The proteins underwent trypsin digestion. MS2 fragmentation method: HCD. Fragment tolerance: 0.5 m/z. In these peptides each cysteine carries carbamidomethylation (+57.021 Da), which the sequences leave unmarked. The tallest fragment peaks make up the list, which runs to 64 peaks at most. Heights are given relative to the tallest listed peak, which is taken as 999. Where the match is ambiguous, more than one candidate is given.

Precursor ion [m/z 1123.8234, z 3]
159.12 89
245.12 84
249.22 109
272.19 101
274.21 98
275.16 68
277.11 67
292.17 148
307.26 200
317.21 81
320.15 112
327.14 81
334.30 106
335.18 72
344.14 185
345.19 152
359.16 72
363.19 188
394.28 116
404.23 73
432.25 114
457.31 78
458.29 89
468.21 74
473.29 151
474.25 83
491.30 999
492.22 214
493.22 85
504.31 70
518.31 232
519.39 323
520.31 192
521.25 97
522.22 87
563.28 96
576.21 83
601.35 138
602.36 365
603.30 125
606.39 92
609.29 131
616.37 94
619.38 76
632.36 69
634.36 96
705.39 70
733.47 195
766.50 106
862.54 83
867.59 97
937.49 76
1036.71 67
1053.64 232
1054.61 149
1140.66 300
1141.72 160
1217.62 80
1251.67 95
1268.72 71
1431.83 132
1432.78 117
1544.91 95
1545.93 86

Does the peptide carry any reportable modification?
No reportable modification.

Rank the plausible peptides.
1) TGICMAVEGDNCVFDGVIYQSGETFQPSCK: 99%

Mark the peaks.
307.26 y2, 394.28 y3, 491.30 y4, 619.38 y5, 766.50 y6, 867.59 y7, 1053.64 y9, 1140.66 y10, 1268.72 y11, 1431.83 y12, 1544.91 y13, 159.12 b2, 272.19 b3, 432.25 b4, 563.28 b5, 634.36 b6, 733.47 b7, 862.54 b8, 473.29 y4-H2O, 601.35 y5-H2O, 602.36 y5-NH3, 1251.67 y11-NH3, 616.37 b6-H2O, 404.23 a4, 606.39 a6, 705.39 a7, 492.22 y4 13C, 603.30 y5-NH3 13C, 1054.61 y9 13C, 1141.72 y10 13C, 1432.78 y12 13C, 1545.93 y13 13C